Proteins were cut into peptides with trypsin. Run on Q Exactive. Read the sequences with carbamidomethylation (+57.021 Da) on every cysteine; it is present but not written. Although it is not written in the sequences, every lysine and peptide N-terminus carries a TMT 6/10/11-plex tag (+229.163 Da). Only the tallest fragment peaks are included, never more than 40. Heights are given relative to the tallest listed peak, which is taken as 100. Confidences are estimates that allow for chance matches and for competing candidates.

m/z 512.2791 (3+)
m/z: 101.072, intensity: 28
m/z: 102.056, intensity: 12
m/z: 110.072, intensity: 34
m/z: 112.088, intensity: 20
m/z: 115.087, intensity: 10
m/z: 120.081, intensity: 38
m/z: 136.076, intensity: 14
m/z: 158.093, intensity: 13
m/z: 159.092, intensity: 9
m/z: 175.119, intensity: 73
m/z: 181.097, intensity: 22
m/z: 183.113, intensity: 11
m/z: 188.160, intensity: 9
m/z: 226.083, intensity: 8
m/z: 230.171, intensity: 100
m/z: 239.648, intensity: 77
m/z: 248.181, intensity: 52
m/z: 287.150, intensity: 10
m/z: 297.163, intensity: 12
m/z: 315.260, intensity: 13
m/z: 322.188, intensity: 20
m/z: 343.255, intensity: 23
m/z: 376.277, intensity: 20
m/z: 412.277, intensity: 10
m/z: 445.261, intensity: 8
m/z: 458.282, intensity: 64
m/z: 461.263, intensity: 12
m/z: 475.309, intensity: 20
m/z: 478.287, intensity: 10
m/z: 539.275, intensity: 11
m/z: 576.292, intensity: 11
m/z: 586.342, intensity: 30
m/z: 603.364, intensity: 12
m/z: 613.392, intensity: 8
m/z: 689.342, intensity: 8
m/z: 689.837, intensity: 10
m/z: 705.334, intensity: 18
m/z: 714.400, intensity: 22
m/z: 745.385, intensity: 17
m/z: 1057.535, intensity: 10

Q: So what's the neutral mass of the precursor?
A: The value is 1533.815 Da, the product of (m/z − 1.00728) and 3.

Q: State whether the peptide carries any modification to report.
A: No modification to report.

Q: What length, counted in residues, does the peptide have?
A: Length: 10 residues.

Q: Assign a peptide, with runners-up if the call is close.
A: LDQQVEDFRR (prob. 0.99)

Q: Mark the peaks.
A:
  230.171 whole tag
  239.648 y3^2
  175.119 y1
  458.282 b2
  120.081 Imm-F
  586.342 b3
  101.072 Imm-Q
  343.255 b1
  714.400 b4
  112.088 Imm-R-NH3
  705.334 y5-NH3
  158.093 y1-NH3
  315.260 a1
  461.263 y3-NH3
  102.056 Imm-E
  297.163 y4^2
  539.275 y8^2
  576.292 y4-NH3
  478.287 y3
  1057.535 b7

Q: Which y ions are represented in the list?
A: y1, y3, y4 and y8.

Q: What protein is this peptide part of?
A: Apolipoprotein A-IV (APOA4, Q32PJ2), residues 296 to 305.

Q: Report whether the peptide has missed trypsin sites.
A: 1: after R9.

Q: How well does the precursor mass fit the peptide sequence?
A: Theory gives m/z 512.2774; the error is then +3.4 ppm.